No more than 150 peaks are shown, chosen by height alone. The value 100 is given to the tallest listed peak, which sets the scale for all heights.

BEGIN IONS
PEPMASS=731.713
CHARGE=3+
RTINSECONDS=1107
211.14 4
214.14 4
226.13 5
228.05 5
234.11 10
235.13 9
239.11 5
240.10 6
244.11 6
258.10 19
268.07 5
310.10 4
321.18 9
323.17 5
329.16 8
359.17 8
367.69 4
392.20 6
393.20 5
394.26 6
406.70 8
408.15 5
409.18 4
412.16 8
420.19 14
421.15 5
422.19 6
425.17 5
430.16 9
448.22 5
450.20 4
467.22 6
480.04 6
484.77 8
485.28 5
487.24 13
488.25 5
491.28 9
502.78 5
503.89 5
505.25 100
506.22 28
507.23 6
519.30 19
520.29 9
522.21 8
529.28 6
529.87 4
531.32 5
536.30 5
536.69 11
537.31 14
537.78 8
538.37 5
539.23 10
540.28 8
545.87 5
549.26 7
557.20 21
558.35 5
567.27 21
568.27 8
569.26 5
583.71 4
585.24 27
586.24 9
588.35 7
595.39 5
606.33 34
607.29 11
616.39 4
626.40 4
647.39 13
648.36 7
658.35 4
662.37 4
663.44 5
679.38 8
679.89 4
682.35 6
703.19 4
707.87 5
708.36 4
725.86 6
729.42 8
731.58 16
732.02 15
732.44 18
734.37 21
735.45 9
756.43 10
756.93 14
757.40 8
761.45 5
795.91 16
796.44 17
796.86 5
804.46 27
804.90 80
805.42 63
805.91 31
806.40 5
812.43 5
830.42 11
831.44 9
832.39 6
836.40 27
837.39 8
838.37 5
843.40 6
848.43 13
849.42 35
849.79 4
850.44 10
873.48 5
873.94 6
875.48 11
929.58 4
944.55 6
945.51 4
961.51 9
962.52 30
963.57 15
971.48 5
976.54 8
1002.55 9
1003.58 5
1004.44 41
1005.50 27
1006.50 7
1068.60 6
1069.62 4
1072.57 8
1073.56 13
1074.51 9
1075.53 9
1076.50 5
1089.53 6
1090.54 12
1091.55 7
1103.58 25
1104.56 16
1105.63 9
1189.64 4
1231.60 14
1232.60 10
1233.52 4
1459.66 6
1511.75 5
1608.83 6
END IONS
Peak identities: 234.11 y2, 321.18 y3, 408.15 y4, 505.25 y5, 606.33 y6, 734.37 y7, 849.42 y8, 962.52 y9, 1090.54 y10, 1189.64 y11, 595.39 y11^2, 679.38 y13^2, 707.87 y14^2, 1511.75 y15, 756.43 y15^2, 1608.83 y16, 804.90 y16^2, 873.48 y17^2, 448.22 b5, 585.24 b6, 682.35 b7, 836.40 b9, 1004.44 b11, 502.78 b11^2, 1103.58 b12, 1231.60 b13, 1459.66 b15, 487.24 y5-H2O, 1072.57 y10-H2O, 1073.56 y10-NH3, 795.91 y16-H2O^2, 258.10 b3-H2O, 329.16 b4-H2O, 430.16 b5-H2O, 567.27 b6-H2O, 420.19 a5, 506.22 y5 iso1, 568.27 b6-H2O iso1, 586.24 b6 iso1, 607.29 y6 iso1, 735.45 y7 iso1, 837.39 b9 iso1, 963.57 y9 iso1, 1005.50 b11 iso1, 1074.51 y10-NH3 iso1, 1091.55 y10 iso1, 1104.56 b12 iso1, 1232.60 b13 iso1
Best candidate: SSTATHPPGPAVQLN(+0.98)KTPSSSK
Match probability: 80%
Next best: SSTATHPPGPAVQ(+0.98)LNKTPSSSK, 5%
Protein: Ribosomal RNA processing protein 1 homolog B (RRP1B, Q14684)
Position in protein: 661-682
Observed mass: 2192.117 Da

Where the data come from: This one is from Homo sapiens. Proximity labeling with split TurboID in HEK293A cells co-transfected with NTD-RRP1B and CTD-PP1g, labeled with biotin for 4 h, to identify proteins near the RRP1B–PP1γ complex. Biotinylated proteins were affinity-purified and either digested on-bead or separated by SDS-PAGE. Conditions of this sample: strain: HEK293A; material: cells; genotype: co-transfected NTD-RRP1B and CTD-PP1g split TurboID; treatment: biotin labeling; time: 4 h biotin labeling; extract: streptavidin affinity purification, on-bead digestion. Proteins were digested with trypsin. MS2 spectra: HCD, acquired on LTQ Orbitrap. Expect fragment mass errors of up to 0.5 m/z.